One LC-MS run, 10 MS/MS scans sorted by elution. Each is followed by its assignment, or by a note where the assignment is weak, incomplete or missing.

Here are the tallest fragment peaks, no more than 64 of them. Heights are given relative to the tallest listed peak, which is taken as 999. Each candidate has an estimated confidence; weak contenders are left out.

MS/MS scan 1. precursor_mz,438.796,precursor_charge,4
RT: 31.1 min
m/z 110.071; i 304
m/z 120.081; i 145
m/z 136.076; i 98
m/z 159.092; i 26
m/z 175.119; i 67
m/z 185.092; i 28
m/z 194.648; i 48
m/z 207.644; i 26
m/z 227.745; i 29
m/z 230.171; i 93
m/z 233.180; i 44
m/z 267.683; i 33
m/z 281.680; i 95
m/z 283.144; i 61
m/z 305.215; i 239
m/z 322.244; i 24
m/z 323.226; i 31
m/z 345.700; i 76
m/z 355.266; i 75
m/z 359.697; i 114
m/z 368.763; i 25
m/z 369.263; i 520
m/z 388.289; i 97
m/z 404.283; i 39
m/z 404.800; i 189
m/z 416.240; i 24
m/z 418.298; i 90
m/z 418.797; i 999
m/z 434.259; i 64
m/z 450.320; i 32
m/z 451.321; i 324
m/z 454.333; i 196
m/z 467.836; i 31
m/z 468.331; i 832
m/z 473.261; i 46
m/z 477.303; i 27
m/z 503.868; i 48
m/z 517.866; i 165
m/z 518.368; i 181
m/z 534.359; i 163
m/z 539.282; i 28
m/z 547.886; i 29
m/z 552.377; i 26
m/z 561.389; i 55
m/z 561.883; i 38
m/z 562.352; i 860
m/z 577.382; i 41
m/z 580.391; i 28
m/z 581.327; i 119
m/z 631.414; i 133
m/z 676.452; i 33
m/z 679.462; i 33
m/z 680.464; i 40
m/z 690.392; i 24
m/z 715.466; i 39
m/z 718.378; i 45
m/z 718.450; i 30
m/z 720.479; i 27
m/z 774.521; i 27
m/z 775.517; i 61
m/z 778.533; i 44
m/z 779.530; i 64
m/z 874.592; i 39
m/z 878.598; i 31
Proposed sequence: [+304.2071]-K[+304.2071]VVVSPT[-18.0106]K[+304.2071] (very likely, 90%)
Ion assignments: y1+ 451.321, y2+ 534.359, y2++ 267.683, y3+ 631.414, y4+ 718.450, b1++ 369.263, b2++ 418.797, b3++ 468.331, b4++ 517.866, b5-H2O++ 552.377, internal SP 185.092, tag ion 305.215, b4++ 13C 518.368

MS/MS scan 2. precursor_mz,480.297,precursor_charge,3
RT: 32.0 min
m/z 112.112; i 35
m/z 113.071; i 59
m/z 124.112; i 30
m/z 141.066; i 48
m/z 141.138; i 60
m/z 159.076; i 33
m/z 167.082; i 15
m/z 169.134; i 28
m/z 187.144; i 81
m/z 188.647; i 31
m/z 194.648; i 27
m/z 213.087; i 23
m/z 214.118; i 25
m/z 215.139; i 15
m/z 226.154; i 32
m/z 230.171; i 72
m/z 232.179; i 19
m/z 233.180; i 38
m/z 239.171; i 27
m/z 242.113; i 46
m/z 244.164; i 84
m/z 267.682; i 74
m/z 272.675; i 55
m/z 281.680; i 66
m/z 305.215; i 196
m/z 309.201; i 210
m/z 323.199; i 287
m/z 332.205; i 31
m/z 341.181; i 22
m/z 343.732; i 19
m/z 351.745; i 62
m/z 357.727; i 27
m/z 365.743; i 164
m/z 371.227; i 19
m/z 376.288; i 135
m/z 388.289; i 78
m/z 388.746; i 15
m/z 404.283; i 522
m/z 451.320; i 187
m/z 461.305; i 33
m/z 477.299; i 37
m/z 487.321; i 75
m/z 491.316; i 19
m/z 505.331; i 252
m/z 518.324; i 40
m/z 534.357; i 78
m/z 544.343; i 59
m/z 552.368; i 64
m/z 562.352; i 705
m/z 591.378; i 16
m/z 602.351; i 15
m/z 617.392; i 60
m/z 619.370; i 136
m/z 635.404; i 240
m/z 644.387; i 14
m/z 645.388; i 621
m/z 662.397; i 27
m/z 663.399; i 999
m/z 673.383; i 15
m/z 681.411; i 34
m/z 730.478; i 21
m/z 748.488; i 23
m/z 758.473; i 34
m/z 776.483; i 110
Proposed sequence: unidentified

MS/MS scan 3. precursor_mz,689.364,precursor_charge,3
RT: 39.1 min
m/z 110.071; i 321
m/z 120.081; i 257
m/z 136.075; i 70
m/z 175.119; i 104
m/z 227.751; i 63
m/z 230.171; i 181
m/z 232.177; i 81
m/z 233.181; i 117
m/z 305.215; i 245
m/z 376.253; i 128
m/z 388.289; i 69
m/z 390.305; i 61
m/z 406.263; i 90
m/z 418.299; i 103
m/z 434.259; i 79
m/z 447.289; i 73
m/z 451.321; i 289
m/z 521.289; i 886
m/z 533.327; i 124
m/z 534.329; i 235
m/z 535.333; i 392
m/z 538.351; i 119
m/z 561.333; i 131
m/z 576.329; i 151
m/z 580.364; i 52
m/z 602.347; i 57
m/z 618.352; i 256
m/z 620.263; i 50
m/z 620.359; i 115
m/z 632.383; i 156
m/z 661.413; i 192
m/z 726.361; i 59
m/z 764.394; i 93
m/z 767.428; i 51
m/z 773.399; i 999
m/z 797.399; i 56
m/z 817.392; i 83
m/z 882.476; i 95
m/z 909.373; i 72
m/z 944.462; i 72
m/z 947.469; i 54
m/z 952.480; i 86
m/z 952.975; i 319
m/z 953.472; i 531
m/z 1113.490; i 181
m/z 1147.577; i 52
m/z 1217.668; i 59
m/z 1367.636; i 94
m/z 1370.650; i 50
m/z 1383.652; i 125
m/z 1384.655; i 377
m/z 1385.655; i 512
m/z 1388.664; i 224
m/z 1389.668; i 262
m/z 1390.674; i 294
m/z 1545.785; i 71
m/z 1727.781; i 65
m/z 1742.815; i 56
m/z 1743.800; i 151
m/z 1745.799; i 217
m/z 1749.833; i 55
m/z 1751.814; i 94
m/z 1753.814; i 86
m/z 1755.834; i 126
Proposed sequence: [+304.2071]-TDPSTLTEEEVSK[+304.2071] plus a sodium ion in place of a proton (+21.982 Da), site not determined (very likely, 90%)
Ion assignments: y1+ 451.321, y2+ 538.351, y7+ 1147.577, y11+ 1545.785, y11++ 773.399, b1+ 406.263, b2+ 521.289, y11-H2O++ 764.394, tag ion 305.215

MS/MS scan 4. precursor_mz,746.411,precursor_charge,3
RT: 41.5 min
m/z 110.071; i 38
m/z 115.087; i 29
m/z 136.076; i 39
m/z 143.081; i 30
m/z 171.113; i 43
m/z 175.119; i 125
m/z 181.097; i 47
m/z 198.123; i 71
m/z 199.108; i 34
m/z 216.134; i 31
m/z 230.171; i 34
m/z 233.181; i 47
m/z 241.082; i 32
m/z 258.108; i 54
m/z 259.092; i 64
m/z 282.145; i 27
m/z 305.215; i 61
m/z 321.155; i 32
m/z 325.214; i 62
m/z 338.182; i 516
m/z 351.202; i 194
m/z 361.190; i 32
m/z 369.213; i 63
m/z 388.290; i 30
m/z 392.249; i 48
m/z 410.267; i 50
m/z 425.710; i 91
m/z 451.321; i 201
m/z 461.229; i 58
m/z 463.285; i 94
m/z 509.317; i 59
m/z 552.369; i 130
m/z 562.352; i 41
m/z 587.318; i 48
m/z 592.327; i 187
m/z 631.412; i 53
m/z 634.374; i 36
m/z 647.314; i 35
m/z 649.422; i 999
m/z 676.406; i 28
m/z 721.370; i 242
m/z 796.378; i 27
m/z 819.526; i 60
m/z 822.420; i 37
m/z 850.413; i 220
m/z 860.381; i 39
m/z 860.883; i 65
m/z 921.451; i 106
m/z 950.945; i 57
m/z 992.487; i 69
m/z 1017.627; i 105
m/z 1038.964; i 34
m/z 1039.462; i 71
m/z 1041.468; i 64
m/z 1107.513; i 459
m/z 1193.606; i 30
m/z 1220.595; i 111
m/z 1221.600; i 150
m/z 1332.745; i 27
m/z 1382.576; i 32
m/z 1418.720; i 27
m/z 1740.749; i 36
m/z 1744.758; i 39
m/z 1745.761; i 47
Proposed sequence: [+304.2071]-SAEEEAADLPTK[+42.0106]PTK[+304.2071] (very likely, 90%)
Ion assignments: y1+ 451.321, y2+ 552.369, y3+ 649.422, y3++ 325.214, y4+ 819.526, y4++ 410.267, y6+ 1017.627, y6++ 509.317, b1+ 392.249, b2+ 463.285, b3+ 592.327, b4+ 721.370, b5+ 850.413, b6+ 921.451, b7+ 992.487, b8+ 1107.513, b9+ 1220.595, y3-H2O+ 631.412, a5+ 822.420, internal AA-CO 115.087, internal AA 143.081, internal PT-CO 171.113, internal PT-H2O 181.097, internal PT 199.108, internal EE-H2O 241.082, internal AAD 258.108, internal EE 259.092, internal PTK[+42.0106]-H2O 351.202, internal PTK[+42.0106] 369.213, tag ion 305.215, b9+ 13C 1221.600

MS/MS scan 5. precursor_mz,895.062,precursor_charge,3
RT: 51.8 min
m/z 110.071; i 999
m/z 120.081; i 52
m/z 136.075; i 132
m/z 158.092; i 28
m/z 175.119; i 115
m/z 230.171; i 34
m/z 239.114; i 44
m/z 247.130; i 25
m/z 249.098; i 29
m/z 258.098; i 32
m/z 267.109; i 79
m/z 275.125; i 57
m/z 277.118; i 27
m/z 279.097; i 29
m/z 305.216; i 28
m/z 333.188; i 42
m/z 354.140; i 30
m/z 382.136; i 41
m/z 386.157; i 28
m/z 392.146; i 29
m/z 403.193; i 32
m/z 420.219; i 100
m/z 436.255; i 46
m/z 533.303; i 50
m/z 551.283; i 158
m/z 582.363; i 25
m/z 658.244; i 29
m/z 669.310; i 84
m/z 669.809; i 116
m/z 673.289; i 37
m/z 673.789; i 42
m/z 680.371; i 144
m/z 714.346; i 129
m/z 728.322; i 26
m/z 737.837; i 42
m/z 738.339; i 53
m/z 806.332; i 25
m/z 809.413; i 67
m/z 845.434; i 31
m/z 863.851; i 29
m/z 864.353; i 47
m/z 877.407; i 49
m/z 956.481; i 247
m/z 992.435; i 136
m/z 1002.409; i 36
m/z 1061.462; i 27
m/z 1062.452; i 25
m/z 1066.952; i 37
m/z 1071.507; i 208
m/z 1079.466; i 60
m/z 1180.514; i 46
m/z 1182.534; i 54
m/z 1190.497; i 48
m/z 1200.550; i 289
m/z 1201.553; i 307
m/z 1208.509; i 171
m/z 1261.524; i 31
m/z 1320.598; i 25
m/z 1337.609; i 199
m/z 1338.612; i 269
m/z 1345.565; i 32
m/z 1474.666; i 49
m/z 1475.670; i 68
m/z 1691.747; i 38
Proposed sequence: [+304.2071]-MDYYDSEHHEDFEFISGTR as its M+1 isotope (near certain, 99%)
Ion assignments: y1+ 175.119, y3+ 333.188, y4+ 420.219, y5+ 533.303, y6+ 680.371, y7+ 809.413, y8+ 956.481, y9+ 1071.507, y10+ 1200.550, y11+ 1337.609, y11++ 669.310, y12+ 1474.666, y12++ 737.837, b1+ 436.255, b2+ 551.283, b3+ 714.346, b4+ 877.407, b5+ 992.435, b6+ 1079.466, b7+ 1208.509, b8+ 1345.565, b8++ 673.289, b10++ 806.332, b11++ 863.851, y1-NH3+ 158.092, y4-NH3+ 403.193, y10-H2O+ 1182.534, b6-H2O+ 1061.462, b7-H2O+ 1190.497, a7+ 1180.514, internal EH-CO 239.114, internal HH-CO 247.130, internal EH-H2O 249.098, internal EH 267.109, internal HH 275.125, internal FE 277.118, internal DY 279.097, internal SEH 354.140, internal HED 382.136, internal EDF 392.146, H immonium 110.071, F immonium 120.081, Y immonium 136.075, tag ion 305.216, y11++ 13C 669.809, b8++ 13C 673.789, y12++ 13C 738.339, b11++ 13C 864.353, y10+ 13C 1201.553, y11+ 13C 1338.612, y12+ 13C 1475.670

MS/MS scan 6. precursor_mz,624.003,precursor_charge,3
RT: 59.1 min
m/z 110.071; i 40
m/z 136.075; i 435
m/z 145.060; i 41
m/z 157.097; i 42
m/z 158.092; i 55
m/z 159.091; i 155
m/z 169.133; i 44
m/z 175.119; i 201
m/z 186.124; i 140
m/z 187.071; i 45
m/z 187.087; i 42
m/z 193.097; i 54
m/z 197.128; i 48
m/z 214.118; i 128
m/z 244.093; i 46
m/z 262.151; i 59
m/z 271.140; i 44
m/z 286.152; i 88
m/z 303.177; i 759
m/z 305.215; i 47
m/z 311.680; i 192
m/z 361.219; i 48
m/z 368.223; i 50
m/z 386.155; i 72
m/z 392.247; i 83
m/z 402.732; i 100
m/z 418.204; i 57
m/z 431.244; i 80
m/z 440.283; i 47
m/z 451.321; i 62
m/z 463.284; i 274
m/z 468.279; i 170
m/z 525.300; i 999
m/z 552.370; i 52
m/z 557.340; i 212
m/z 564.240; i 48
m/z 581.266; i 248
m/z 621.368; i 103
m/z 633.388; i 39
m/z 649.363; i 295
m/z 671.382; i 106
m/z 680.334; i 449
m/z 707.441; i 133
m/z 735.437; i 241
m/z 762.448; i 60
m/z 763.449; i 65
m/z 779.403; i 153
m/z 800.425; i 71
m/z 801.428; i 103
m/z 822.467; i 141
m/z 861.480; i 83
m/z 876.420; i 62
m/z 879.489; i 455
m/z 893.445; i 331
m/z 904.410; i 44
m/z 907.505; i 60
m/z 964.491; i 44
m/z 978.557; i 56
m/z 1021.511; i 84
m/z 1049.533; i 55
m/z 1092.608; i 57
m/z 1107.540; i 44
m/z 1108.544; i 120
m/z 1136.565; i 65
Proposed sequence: [+304.2071]-SAWLSGYENPVVSR as its M+1 isotope (near certain, 99%)
Ion assignments: y1+ 175.119, y2+ 262.151, y3+ 361.219, y5+ 557.340, y6+ 671.382, y7+ 800.425, y10+ 1107.540, b1+ 392.247, b2+ 463.284, b3+ 649.363, b4+ 762.448, y1-NH3+ 158.092, a3+ 621.368, Y immonium 136.075, W immonium 159.091, tag ion 305.215, b4+ 13C 763.449, y7+ 13C 801.428, y10+ 13C 1108.544

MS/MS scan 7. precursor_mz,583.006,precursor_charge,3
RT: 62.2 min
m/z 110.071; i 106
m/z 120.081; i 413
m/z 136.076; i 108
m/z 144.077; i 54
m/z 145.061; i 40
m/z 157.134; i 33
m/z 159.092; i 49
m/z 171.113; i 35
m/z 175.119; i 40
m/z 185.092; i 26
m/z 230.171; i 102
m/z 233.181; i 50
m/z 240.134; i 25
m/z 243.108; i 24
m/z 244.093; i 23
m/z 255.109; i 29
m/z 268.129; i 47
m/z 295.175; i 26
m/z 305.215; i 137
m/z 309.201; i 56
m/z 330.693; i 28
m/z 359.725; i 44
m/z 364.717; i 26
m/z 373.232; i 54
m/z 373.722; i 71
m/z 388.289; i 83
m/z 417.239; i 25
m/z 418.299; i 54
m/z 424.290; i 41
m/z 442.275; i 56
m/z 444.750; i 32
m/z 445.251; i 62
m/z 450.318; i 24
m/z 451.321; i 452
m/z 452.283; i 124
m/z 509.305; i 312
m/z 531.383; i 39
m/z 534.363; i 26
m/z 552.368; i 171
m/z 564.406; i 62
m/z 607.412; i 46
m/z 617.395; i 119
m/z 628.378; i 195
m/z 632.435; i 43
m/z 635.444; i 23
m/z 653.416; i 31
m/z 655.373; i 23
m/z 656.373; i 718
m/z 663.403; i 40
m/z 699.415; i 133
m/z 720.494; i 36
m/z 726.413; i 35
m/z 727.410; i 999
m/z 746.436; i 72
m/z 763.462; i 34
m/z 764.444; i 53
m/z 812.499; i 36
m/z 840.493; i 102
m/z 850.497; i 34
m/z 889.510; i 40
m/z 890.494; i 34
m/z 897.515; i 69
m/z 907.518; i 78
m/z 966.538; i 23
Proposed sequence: [+304.2071]-FGFAIGSQT[-18.0106]TK[+304.2071] (toss-up, 60%); else [+304.2071]-FGFAIGS[-18.0106]QTTK[+304.2071] (long shot, 30%); else something unlisted (long shot, 10%)
The peaks do not settle the modification site.
Ion assignments for the first candidate: y1+ 451.321, y2+ 552.368, y4+ 763.462, y5+ 850.497, y6+ 907.518, b1+ 452.283, b2+ 509.305, b3+ 656.373, b4+ 727.410, b5+ 840.493, b6+ 897.515, y2-H2O+ 534.363, y3-H2O+ 617.395, y3-H2O++ 309.201, y4-NH3+ 746.436, y4-H2O++ 373.232, y4-NH3++ 373.722, y5-NH3++ 417.239, y6-H2O+ 889.510, y6-NH3+ 890.494, b7-H2O+ 966.538, a1+ 424.290, a3+ 628.378, a4+ 699.415, a5+ 812.499, internal GS 145.061, internal IG 171.113, internal T[-18.0106]T 185.092, F immonium 120.081, tag ion 305.215

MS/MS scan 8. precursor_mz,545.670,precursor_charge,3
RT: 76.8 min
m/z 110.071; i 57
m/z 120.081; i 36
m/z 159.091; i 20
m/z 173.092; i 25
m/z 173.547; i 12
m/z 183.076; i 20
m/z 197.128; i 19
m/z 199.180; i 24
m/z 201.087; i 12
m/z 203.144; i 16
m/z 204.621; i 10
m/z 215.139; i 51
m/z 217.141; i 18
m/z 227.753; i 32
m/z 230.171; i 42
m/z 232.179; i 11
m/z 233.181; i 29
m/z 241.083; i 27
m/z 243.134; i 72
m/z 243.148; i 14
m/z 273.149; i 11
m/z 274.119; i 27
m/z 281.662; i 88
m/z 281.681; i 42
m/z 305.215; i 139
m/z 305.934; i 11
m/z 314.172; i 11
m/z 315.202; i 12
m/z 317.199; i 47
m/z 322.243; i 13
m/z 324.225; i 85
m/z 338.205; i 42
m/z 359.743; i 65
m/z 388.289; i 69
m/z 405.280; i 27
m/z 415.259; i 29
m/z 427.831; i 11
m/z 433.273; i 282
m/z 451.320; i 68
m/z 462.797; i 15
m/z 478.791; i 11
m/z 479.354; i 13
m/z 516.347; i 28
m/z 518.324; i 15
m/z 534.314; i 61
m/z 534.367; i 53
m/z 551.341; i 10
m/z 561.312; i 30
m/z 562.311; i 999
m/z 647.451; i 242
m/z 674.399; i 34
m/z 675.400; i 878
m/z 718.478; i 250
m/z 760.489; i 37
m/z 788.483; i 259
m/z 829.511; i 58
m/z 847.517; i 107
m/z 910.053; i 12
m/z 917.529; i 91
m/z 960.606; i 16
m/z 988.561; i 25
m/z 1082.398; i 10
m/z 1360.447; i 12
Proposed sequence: [+304.2071]-QELLEALT[-18.0106]K[+304.2071] (very likely, 90%)
Ion assignments: y1+ 451.320, y3++ 324.225, y4+ 718.478, y4++ 359.743, y5+ 847.517, y6+ 960.606, b1+ 433.273, b2+ 562.311, b3+ 675.400, b4+ 788.483, b5+ 917.529, b6+ 988.561, y2-H2O+ 516.347, y5-H2O+ 829.511, y5-H2O++ 415.259, a1+ 405.280, a4+ 760.489, internal EA-CO 173.092, internal EA-H2O 183.076, internal LT[-18.0106] 197.128, internal EA 201.087, internal EL-CO 215.139, internal EL 243.134, internal LEA 314.172, tag ion 305.215

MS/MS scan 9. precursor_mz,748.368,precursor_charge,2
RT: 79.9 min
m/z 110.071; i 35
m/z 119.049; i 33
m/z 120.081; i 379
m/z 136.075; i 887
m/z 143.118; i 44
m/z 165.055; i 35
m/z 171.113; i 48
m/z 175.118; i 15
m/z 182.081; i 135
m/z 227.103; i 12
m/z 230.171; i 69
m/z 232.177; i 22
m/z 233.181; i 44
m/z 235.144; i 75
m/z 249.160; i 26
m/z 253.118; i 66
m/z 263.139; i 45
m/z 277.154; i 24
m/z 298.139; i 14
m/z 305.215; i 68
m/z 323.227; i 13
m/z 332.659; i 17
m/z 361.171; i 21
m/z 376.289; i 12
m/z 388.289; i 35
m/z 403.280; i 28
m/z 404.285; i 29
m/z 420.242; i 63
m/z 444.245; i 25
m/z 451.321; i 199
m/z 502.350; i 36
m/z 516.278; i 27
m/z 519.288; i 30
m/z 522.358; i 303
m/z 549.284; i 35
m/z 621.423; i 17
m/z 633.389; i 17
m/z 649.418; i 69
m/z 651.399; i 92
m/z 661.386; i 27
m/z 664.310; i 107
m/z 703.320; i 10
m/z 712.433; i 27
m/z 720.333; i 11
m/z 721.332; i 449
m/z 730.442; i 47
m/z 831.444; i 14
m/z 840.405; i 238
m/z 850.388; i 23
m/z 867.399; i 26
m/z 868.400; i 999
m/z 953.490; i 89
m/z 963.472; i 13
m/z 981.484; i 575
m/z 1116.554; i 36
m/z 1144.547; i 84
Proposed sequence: [+304.2071]-DEDGFLYVAY (near certain, 99%)
Ion assignments: y1+ 182.081, y2+ 253.118, b1+ 420.242, b2+ 549.284, b3+ 664.310, b4+ 721.332, b5+ 868.400, b6+ 981.484, b7+ 1144.547, b4-H2O+ 703.320, b5-H2O+ 850.388, b6-H2O+ 963.472, a5+ 840.405, a6+ 953.490, a7+ 1116.554, internal VA-CO 143.118, internal VA 171.113, internal YV-CO 235.144, internal LY-CO 249.160, internal YV 263.139, internal LY 277.154, F immonium 120.081, Y immonium 136.075, tag ion 305.215

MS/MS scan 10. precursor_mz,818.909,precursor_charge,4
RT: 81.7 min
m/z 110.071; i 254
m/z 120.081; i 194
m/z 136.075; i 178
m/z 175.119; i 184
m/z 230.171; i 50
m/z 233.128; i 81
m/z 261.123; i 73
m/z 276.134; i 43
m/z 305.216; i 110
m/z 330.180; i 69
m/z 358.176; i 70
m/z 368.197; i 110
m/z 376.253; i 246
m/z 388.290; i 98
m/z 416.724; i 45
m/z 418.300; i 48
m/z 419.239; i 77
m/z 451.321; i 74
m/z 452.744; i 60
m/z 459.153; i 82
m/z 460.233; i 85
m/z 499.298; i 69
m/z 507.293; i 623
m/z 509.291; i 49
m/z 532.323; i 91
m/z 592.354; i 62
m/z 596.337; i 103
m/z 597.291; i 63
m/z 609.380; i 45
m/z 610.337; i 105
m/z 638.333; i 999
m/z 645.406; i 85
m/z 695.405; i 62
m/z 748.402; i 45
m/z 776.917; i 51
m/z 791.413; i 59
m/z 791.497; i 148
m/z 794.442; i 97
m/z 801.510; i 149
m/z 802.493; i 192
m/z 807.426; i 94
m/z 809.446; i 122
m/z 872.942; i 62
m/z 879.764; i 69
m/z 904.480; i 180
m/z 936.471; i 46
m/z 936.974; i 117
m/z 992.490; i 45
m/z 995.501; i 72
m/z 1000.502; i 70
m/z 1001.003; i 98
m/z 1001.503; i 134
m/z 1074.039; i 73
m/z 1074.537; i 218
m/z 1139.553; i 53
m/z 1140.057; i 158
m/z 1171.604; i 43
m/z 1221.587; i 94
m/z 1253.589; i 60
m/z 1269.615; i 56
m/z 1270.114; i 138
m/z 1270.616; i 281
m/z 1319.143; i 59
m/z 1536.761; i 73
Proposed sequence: [+304.2071]-AMMPPYMFQQYPR[+28.0313]MTYPPLHGPMR (likely, 80%); else something unlisted (long shot, 20%)
Ion assignments: y1+ 175.119, y4+ 460.233, y5+ 597.291, y7+ 807.426, y8+ 904.480, y8++ 452.744, y15++ 936.471, y16++ 1000.502, y17++ 1074.039, y18++ 1139.553, y20++ 1269.615, b1+ 376.253, b2+ 507.293, b3+ 638.333, b6+ 995.501, a3+ 610.337, internal PY-CO 233.128, internal PY 261.123, internal FQ 276.134, internal PPY 358.176, H immonium 110.071, F immonium 120.081, Y immonium 136.075, tag ion 305.216, y16++ 13C 1001.003, y16++ 13C2 1001.503, y20++ 13C 1270.114, y20++ 13C2 1270.616

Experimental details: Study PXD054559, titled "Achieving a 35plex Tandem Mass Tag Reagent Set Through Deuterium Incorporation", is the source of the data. The biological material was derived from Homo sapiens. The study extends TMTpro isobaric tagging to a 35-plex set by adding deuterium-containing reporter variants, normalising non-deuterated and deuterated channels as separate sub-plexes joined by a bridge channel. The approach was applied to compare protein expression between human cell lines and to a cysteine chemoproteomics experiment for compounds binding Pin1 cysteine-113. Sample details: material: cells. For digestion, trypsin was used. How were the ions fragmented? By HCD.